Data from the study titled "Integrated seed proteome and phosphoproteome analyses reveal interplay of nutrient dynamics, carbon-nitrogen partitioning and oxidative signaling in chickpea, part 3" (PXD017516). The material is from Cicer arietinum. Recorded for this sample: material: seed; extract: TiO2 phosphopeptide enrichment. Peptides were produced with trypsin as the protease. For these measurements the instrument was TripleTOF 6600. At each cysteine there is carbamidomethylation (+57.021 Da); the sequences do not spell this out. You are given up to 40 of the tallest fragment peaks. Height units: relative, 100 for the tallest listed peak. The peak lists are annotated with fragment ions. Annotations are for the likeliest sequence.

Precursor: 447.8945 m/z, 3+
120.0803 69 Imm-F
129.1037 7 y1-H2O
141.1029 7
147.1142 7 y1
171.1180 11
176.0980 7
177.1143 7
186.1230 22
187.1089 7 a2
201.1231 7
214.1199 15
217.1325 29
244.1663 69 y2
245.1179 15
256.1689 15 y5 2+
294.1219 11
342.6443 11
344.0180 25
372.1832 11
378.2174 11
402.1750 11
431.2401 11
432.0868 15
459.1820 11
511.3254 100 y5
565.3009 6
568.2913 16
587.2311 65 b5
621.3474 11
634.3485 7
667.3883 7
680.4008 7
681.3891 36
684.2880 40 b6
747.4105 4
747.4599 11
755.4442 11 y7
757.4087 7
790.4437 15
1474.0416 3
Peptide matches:
1. VDEDQPFPAVPK [90%]
Molecular formula: C61H92N14O20; Monoisotopic mass: 1340.6612 Da; Explained intensity: 52%; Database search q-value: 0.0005; Species: Escherichia coli